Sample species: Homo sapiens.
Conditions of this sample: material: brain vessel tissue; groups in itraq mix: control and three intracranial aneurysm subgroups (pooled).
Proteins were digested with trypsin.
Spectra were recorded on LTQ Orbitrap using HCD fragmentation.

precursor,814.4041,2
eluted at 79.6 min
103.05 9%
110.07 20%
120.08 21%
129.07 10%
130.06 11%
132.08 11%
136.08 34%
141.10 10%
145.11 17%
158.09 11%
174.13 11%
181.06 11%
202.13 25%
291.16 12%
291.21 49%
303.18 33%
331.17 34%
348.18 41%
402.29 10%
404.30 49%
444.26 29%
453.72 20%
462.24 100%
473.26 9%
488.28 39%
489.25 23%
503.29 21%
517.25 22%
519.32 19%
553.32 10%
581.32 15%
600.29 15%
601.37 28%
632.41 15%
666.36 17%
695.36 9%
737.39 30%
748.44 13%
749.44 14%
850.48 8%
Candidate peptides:
1. (+144.10)-GEWTC(+57.02)IAYSQLR, probability 99%
Mods: an iTRAQ 4-plex tag on the N-terminus and carbamidomethylation on C5
Formula: C69[13C]3H110N19[15N]O21S
Theoretical neutral mass: 1626.7946 Da
Intensity explained: 34%
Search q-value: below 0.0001
Protein's organism: Homo sapiens
Residues the ladder does not order: T4-C5, S9-R12
Fragment ions: imm Y = 136.08, intact tag = 145.11, y1-NH3 = 158.09, a1 = 174.13, b1 = 202.13, a2 = 303.18, b2 = 331.17, a3 = 489.25, y4 = 503.29, b3 = 517.25, b4-H2O = 600.29, y5 = 666.36, y6 = 737.39, y7 = 850.48